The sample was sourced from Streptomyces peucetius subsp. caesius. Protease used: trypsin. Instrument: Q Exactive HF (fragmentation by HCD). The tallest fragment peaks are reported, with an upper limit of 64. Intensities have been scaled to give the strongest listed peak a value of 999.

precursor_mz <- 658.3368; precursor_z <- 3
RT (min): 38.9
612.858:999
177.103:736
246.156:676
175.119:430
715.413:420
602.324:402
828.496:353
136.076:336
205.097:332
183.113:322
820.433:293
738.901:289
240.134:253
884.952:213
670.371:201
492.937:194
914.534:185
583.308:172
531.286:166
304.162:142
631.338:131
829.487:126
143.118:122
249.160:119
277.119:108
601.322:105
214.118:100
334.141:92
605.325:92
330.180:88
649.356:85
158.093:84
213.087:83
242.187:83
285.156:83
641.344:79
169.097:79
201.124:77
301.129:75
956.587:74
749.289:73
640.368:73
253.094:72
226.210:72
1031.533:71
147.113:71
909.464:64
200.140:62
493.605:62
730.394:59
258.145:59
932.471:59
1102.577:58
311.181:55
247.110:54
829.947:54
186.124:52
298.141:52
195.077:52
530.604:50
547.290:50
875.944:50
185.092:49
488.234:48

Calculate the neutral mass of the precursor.
Using (m/z − 1.00728) × 3, the mass is 1971.989 Da.

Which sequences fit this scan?
GFEYHDGPRPLVLTSER, probability 99%

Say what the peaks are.
136.08: Imm-Y, 158.09: y1-NH3, 175.12: y1, 177.10: a2, 205.10: b2, 253.09: internal-HD, 277.12: internal-FE, 301.13: internal-YH, 304.16: y2, 311.18: internal-GPR, 334.14: b3, 547.29: y14+++, 605.33: y5, 612.86: y11++, 670.37: y12++, 730.39: y13-NH3++, 738.90: y13++, 749.29: b6, 820.43: y14++, 875.94: y15-H2O++, 884.95: y15++, 914.53: y8